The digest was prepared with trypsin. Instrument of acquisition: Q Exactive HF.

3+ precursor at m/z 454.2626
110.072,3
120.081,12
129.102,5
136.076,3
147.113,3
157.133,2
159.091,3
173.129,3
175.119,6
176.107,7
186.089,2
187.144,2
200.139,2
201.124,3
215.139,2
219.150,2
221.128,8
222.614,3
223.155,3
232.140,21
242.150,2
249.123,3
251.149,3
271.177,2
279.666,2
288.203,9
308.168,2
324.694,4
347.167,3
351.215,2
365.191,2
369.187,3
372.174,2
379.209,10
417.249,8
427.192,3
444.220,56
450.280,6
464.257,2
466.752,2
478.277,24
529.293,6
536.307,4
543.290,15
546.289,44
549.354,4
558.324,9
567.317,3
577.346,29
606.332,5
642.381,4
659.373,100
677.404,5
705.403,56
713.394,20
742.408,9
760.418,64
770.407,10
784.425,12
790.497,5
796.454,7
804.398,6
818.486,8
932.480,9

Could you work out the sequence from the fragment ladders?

The precursor appears at m/z 454.2626 with charge 3+; its neutral mass is 1359.766 Da.

y ions, from the C-terminus, starting at water plus a proton (19.018):
y1 175.119: +156.101 = R
y2 232.140: +57.021 = G
y3 347.167: +115.027 = D
y4 444.220: +97.053 = P
y5 543.290: +99.070 = V
y7 713.394: +170.104 = a gap (could be A + V, or G + L/I, in either order)
y8 784.425: +71.031 = A
Subtract the last y ion from the whole peptide (MH+): 576.35 = an unread stretch

b ions in order from the N-terminus, measured from a proton (1.007):
b2 251.149: +250.142 = a gap (could be H + L/I, in either order)
b3 308.168: +57.019 = G
b4 379.209: +71.041 = A
b5 478.277: +99.068 = V
b6 577.346: +99.069 = V
b(n) 705.403: +128.057 = a gap (could be Q, or A + G, in either order)
b(n) 818.486: +113.083 = L/I

Between the cleavages of b 705.403 and y 713.394, by the precursor mass: 57.02 = G

So far the sequence reads [gap 250.142]GAVVAGLVPDGR, with masses in place of the unread parts. I and L are not distinguished.

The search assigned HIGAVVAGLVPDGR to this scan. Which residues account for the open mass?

250.142 Da is HI, whose residues add up to 250.143.
The whole peptide comes to 1359.762 Da, against 1359.766 measured.

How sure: confident
Assigned peaks: 175.119 y1+, 232.140 y2+, 347.167 y3+, 444.220 y4+, 222.614 y4++, 543.290 y5+, 713.394 y7+, 784.425 y8+, 251.149 b2+, 308.168 b3+, 379.209 b4+, 478.277 b5+, 577.346 b6+, 324.694 b7++, 705.403 b8+, 818.486 b9+, 427.192 y4-NH3+, 450.280 b10-H2O++, 223.155 a2+, 351.215 a4+, 549.354 a6+, 677.404 a8+, 790.497 a9+, 242.150 internal-IGA, 110.072 imm. H